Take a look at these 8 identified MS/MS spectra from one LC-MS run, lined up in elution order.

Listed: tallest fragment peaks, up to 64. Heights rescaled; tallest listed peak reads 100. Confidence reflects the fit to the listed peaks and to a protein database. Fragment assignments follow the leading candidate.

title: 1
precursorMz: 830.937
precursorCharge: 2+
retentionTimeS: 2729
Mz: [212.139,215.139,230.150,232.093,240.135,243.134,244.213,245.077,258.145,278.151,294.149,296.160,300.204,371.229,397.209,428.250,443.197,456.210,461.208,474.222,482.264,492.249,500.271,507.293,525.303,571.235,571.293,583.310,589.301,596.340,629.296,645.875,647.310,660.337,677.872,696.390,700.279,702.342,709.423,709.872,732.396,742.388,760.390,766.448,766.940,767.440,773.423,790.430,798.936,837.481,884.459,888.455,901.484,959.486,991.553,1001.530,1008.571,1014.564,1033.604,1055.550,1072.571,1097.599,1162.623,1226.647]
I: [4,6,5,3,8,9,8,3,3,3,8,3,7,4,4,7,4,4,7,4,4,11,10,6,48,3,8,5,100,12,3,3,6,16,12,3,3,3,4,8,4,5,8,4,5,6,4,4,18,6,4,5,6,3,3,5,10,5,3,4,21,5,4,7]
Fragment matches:
294.149: y2
492.249: y4
589.301: y5
660.337: y6
773.423: y7
901.484: y8
1014.564: y9
709.872: y12^2
243.134: b2
371.229: b3
500.271: b4
647.310: b5
760.390: b6
888.455: b7
1001.530: b8
1072.571: b9
230.150: y2-CH4SO
428.250: y4-CH4SO
525.303: y5-CH4SO
571.293: y5-H2O
596.340: y6-CH4SO
709.423: y7-CH4SO
837.481: y8-CH4SO
884.459: y8-NH3
1097.599: y10-CH4SO
1226.647: y11-CH4SO
677.872: y12-CH4SO^2
482.264: b4-H2O
583.310: b5-CH4SO
629.296: b5-H2O
696.390: b6-CH4SO
742.388: b6-H2O
1008.571: b9-CH4SO
1055.550: b9-NH3
215.139: a2
732.396: a6
798.936: precursor-CH4SO^2
240.135: int(EK-H2O)
258.145: int(EK)
278.151: int(PPT-H2O)
296.160: int(PPT)
443.197: int(PPTM[Oxidation])
Peptide: LEKEM[Oxidation]IQLAPPTM[Oxidation]K, probability 99%
Modified residues: oxidation on M5 and oxidation on M13
Formula: C72H125N17O23S2
Cleavages seen: 10 of 13

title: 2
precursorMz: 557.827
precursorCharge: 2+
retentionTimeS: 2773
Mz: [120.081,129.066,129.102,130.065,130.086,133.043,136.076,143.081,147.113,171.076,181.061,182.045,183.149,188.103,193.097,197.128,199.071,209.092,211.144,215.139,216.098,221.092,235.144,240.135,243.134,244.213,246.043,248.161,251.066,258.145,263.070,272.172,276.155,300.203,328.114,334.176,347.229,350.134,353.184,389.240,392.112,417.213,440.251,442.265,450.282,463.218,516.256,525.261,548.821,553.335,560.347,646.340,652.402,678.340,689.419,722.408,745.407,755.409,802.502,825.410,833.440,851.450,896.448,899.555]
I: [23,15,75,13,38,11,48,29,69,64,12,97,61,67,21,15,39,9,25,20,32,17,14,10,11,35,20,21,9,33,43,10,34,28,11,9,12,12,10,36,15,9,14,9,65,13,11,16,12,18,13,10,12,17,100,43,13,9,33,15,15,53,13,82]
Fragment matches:
147.113: y1
248.161: y2
347.229: y3
689.419: y7
802.502: y8
899.555: y9
450.282: y9^2
216.098: b2
129.102: y1-H2O
130.086: y1-NH3
199.071: b2-NH3
188.103: a2
548.821: precursor-H2O^2
440.251: int(PIGTA)
553.335: int(PIGTAI)
Peptide: NTPIGTAIVTK, probability 99%
Modified residues: none
Formula: C49H87N13O16
Cleavages seen: 6 of 10
Source protein: Purine nucleoside phosphorylase, putative (EHI_048740, C4M2Y7)
Further peaks fit a co-eluting peptide: DM[Oxidation]EYGIIEK (2+, m/z 557.26): b2 263.070, y2 276.155, y3 389.240, b3 392.112, y6 722.408, y7 851.450

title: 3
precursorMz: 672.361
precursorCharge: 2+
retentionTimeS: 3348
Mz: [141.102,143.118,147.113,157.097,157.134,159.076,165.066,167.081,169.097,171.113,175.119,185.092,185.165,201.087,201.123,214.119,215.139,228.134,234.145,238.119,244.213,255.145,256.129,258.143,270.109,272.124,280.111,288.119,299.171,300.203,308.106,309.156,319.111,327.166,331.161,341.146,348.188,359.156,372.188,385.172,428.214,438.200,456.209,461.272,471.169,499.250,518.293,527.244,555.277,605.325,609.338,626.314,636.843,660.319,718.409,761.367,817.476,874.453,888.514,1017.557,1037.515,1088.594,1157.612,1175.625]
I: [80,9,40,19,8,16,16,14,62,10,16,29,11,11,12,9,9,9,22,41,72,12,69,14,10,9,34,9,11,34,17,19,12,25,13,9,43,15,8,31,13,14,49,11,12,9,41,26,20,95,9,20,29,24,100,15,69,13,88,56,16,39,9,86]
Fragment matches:
147.113: y1
234.145: y2
348.188: y3
461.272: y4
518.293: y5
605.325: y6
718.409: y7
817.476: y8
888.514: y9
1017.557: y10
1088.594: y11
1175.625: y12
636.843: y13^2
169.097: b2
256.129: b3
327.166: b4
456.209: b5
527.244: b6
626.314: b7
331.161: y3-NH3
1157.612: y12-H2O
238.119: b3-H2O
309.156: b4-H2O
438.200: b5-H2O
141.102: a2
228.134: a3
299.171: a4
428.214: a5
499.250: a6
143.118: int(AV-CO)
157.097: int(PS-CO)
159.076: int(SA)
167.081: int(PS-H2O)
171.113: int(AV)
185.092: int(PS)
201.087: int(AE)
201.123: int(IS)
258.143: int(ISG)
270.109: int(SAE-H2O)
272.124: int(AEA)
288.119: int(SAE)
359.156: int(SAEA)
372.188: int(SGIN)
385.172: int(PSAE)
555.277: int(PSAEAV)
Peptide: APSAEAVISGINSK, probability 99%
Modified residues: none
Formula: C57H98N16O21
Cleavages seen: 13 of 13
Source protein: Rhodanese domain-containing protein (EHI_177300, C4LY34)

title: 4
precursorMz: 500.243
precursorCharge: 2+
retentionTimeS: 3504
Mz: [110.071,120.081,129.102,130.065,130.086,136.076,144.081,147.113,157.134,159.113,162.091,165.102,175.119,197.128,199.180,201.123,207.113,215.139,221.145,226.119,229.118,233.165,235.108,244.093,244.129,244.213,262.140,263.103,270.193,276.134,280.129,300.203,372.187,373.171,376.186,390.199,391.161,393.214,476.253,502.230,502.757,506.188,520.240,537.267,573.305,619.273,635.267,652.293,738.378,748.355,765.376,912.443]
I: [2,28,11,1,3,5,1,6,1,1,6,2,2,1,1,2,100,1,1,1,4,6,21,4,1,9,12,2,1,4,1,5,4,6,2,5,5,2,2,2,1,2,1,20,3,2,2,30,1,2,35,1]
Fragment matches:
147.113: y1
262.140: y2
390.199: y3
537.267: y4
652.293: y5
765.376: y6
912.443: y7
235.108: b2
129.102: y1-H2O
130.086: y1-NH3
244.129: y2-H2O
372.187: y3-H2O
373.171: y3-NH3
520.240: y4-NH3
635.267: y5-NH3
748.355: y6-NH3
207.113: a2
201.123: int(ID-CO)
229.118: int(ID)
244.093: int(QD)
263.103: int(DF)
276.134: int(FQ)
376.186: int(FID)
391.161: int(DFQ)
506.188: int(DFQD)
120.081: F immonium
Peptide: SFIDFQDK, probability 99%
Modified residues: none
Formula: C46H66N10O15
Cleavages seen: 7 of 7
Source protein: phenylalanine--tRNA ligase (EHI_002130, C4M828)

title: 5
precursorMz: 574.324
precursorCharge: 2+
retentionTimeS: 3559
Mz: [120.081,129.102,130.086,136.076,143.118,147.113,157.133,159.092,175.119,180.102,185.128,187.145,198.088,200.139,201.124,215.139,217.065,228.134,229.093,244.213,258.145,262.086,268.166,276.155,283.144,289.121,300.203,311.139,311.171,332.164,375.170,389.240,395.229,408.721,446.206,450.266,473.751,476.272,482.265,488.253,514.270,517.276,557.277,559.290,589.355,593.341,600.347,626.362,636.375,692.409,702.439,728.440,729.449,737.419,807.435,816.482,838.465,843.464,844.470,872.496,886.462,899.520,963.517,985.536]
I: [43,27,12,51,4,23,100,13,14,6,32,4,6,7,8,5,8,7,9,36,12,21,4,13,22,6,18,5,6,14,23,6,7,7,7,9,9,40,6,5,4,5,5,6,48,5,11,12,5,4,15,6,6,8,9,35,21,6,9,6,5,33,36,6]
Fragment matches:
147.113: y1
276.155: y2
389.240: y3
476.272: y4
589.355: y5
702.439: y6
816.482: y7
963.517: y8
482.265: y8^2
185.128: b2
332.164: b3
446.206: b4
559.290: b5
872.496: b8
129.102: y1-H2O
130.086: y1-NH3
258.145: y2-H2O
899.520: y8-CH4SO
450.266: y8-CH4SO^2
473.751: y8-NH3^2
268.166: b3-CH4SO
157.133: a2
200.139: int(NI-CO)
201.124: int(IS)
228.134: int(NI)
262.086: int(M[Oxidation]N)
375.170: int(IM[Oxidation]N)
488.253: int(IM[Oxidation]NI)
Peptide: AIM[Oxidation]NIISLEK, probability 99%
Modified residues: oxidation on M3
Formula: C50H90N12O16S
Cleavages seen: 8 of 9
Source protein: Uncharacterized protein (EHI_040340, C4M2G3)

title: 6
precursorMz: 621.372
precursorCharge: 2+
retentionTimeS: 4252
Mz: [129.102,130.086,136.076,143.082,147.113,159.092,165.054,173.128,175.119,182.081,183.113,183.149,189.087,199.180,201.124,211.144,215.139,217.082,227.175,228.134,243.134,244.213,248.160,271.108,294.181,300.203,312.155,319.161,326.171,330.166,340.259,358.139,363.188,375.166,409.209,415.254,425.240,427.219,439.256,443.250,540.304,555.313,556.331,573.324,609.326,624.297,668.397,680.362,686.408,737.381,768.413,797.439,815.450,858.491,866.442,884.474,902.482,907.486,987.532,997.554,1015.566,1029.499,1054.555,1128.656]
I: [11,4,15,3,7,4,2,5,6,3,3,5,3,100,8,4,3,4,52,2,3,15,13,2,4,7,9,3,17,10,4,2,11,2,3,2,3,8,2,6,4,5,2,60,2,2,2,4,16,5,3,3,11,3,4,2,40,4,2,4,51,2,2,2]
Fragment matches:
147.113: y1
248.160: y2
363.188: y3
573.324: y5
686.408: y6
815.450: y7
902.482: y8
1015.566: y9
1128.656: y10
227.175: b2
340.259: b3
556.331: b5
129.102: y1-H2O
130.086: y1-NH3
555.313: y5-H2O
668.397: y6-H2O
797.439: y7-H2O
884.474: y8-H2O
997.554: y9-H2O
199.180: a2
173.128: int(LS-CO)
183.113: int(LS-H2O)
183.149: int(LP-CO)
189.087: int(SE-CO)
201.124: int(LS)
211.144: int(LP)
215.139: int(EL-CO)
217.082: int(SE)
243.134: int(EL)
312.155: int(LSE-H2O)
326.171: int(PID)
330.166: int(LSE)
427.219: int(SELP)
439.256: int(LPID)
443.250: int(ILSE)
Peptide: LILSELPIDTK, probability 99%
Modified residues: none
Formula: C57H100N12O18
Cleavages seen: 9 of 10
Source protein: Spatacsin C-terminal domain-containing protein (EHI_074150, C4M304)
Further peaks fit a co-eluting peptide: NPYWASLDFK (2+, m/z 620.80): y2 294.181, b3 375.166, y3 409.209, y5 609.326, y6 680.362, y7 866.442, y8 1029.499

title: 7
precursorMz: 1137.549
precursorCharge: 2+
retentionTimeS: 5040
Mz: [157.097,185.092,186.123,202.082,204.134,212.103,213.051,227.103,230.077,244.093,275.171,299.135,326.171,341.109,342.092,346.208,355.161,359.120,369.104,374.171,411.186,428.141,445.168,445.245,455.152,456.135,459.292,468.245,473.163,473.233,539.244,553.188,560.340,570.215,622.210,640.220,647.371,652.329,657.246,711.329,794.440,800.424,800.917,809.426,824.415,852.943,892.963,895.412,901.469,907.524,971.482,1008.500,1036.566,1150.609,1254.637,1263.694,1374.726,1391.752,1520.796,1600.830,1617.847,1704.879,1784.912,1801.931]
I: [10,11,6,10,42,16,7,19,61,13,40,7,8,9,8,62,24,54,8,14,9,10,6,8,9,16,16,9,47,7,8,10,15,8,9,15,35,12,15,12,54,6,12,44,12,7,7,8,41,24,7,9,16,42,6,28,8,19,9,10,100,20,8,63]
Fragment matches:
204.134: y2
275.171: y3
346.208: y4
459.292: y5
560.340: y6
647.371: y7
794.440: y8
907.524: y9
1036.566: y10
1150.609: y11
1263.694: y12
1391.752: y13
1520.796: y14
1617.847: y15
809.426: y15^2
1704.879: y16
852.943: y16^2
1801.931: y17
901.469: y17^2
230.077: b2
359.120: b3
473.163: b4
570.215: b5
657.246: b6
186.123: y2-H2O
1374.726: y13-NH3
1600.830: y15-NH3
800.424: y15-H2O^2
800.917: y15-NH3^2
1784.912: y17-NH3
892.963: y17-NH3^2
213.051: b2-NH3
341.109: b3-H2O
342.092: b3-NH3
455.152: b4-H2O
456.135: b4-NH3
553.188: b5-NH3
640.220: b6-NH3
202.082: a2
445.168: a4
157.097: int(PS-CO)
185.092: int(PS)
212.103: int(NP)
227.103: int(PE)
244.093: int(EN)
299.135: int(NPS)
355.161: int(PEQ)
411.186: int(PSPE)
468.245: int(PEQL)
539.244: int(PSPEQ)
652.329: int(PSPEQL)
711.329: int(PEQLNE)
Peptide: NDENPSPEQLNEIFSTIAAGK, probability 99%
Modified residues: none
Formula: C97H152N26O37
Cleavages seen: 18 of 20
Source protein: Calponin homology domain protein, putative (EHI_199000, C4LWU6)

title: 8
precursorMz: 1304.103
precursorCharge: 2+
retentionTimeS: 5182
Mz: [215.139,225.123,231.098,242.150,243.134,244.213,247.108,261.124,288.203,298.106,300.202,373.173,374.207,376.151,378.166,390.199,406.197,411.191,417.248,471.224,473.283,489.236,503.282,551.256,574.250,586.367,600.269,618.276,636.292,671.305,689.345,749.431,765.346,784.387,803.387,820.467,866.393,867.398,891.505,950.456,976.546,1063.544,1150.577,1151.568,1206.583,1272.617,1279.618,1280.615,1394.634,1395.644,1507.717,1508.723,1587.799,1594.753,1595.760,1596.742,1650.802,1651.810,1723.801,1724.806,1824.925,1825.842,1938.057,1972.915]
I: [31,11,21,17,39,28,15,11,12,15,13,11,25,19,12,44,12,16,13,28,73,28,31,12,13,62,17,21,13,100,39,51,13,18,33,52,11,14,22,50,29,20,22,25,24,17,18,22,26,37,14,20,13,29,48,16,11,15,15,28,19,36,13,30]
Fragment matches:
390.199: y3
503.282: y4
689.345: y6
803.387: y7
950.456: y8
1063.544: y9
1150.577: y10
1279.618: y11
1394.634: y12
1507.717: y13
1594.753: y14
1723.801: y15
243.134: b2
406.197: b3
636.292: b5
373.173: y3-NH3
225.123: b2-H2O
489.236: b4-H2O
618.276: b5-H2O
765.346: b6-H2O
866.393: b7-H2O
215.139: a2
378.166: int(TEF)
1280.615: y11 M+1
1395.644: y12 M+1
1508.723: y13 M+1
1595.760: y14 M+1
1724.806: y15 M+1
Peptide: ELYTEFTESLDESIFNGEINEK, probability 99%
Modified residues: none
Formula: C115H171N25O44
Cleavages seen: 15 of 21
Source protein: Antigen (EHI_004370, C4LYQ0)

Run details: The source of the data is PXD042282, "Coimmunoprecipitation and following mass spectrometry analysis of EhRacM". Sample species: Entamoeba histolytica HM-1:IMSS. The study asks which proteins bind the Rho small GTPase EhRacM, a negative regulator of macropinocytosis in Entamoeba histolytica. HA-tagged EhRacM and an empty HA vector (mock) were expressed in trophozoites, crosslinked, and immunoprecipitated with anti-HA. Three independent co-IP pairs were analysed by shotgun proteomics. Sample conditions: strain: HM-1:IMSS; material: trophozoites; genotype: empty vector (pEhEx-HA mock); treatment: DSP crosslinking; medium: BIS medium; extract: anti-HA co-immunoprecipitation eluate. Enzyme used for proteolysis: trypsin. Data were collected on Orbitrap Fusion Lumos.